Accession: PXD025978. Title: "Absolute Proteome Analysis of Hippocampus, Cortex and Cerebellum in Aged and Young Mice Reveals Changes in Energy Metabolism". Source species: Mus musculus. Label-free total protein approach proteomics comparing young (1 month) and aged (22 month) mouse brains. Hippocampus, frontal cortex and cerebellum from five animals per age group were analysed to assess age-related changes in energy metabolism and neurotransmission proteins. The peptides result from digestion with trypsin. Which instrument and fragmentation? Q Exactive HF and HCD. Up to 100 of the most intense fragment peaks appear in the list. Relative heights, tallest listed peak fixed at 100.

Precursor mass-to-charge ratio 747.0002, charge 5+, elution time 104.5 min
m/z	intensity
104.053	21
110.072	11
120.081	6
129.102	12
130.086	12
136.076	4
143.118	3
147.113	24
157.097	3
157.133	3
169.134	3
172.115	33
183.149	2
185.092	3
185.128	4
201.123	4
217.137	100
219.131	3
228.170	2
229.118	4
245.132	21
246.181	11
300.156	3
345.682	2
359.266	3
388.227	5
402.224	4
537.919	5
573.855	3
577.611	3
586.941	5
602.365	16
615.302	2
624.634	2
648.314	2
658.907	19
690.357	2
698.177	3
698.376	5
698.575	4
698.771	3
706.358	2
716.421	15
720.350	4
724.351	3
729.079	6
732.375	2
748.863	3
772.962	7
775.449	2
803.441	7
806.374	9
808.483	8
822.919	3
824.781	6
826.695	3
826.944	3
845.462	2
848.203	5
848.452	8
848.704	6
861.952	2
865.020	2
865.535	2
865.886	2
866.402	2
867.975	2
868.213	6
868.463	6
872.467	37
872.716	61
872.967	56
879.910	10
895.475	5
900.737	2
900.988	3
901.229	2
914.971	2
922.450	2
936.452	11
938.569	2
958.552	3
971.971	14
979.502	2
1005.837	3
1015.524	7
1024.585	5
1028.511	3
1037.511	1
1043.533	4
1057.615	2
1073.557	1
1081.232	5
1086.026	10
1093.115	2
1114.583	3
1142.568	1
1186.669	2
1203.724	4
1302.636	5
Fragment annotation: M immonium = 104.053 | H immonium = 110.072 | F immonium = 120.081 | y1-H2O = 129.102 | y1-NH3 = 130.086 | Y immonium = 136.076 | y1 = 147.113 | internal PS-CO = 157.097 | internal LA-CO = 157.133 | internal PS = 185.092 | internal LA = 185.128 | internal SI = 201.123 | a2 = 217.137 | y2-H2O = 228.170 | internal LD = 229.118 | b2 = 245.132 | y2 = 246.181 | internal ALD = 300.156 | y3 = 359.266 | y10²⁺ = 573.855 | y11²⁺ = 602.365 | y12²⁺ = 658.907 | internal PSYVRS = 690.357 | y32⁵⁺ = 698.177 | y32⁵⁺ 13C = 698.376 | y32⁵⁺ 13C2 = 698.575 | y32⁵⁺ 13C3 = 698.771 | y13²⁺ = 716.421 | y20³⁺ = 729.079 | y14²⁺ = 772.962 | y15²⁺ = 808.483 | y23³⁺ = 824.781 | y16²⁺ = 865.020 | y25³⁺ = 895.475 | y19²⁺ = 1024.585 | y20²⁺ = 1093.115 | y11 = 1203.724
Proposed peptide: MLPSYVRSIPDGTEHGDFLALDLGGTNFRVLLVK
Confidence: fairly high
Modified residues: none; Precursor mass error: +2.5 ppm; Cleavages seen: 15 of 33; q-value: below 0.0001; Stretches of unproven order: M1-L2, P3-I9, P10-D11, G12-E14, G16-F18, G25-L31